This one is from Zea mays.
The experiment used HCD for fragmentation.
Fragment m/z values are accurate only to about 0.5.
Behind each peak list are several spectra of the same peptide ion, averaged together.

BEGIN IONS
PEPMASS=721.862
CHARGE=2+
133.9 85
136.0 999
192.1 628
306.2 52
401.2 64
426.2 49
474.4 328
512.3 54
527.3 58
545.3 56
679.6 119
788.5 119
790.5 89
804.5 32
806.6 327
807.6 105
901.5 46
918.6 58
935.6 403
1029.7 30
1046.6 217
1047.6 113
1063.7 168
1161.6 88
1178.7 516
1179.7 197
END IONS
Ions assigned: y4 (474.4), y7-18 (788.5), b7-18 (804.5), y7 (806.6), y7 iso1 (807.6), y8-17 (918.6), y8 (935.6), y9-17 (1046.6), y9-17 iso1 (1047.6), y9 (1063.7), y10-17 (1161.6), y10 (1178.7), y10 iso1 (1179.7)
ID: YTDQEQGFTLLK
How sure: 90%
PTMs: none
Theoretical neutral mass: 1441.7089 Da
Explained intensity: 53%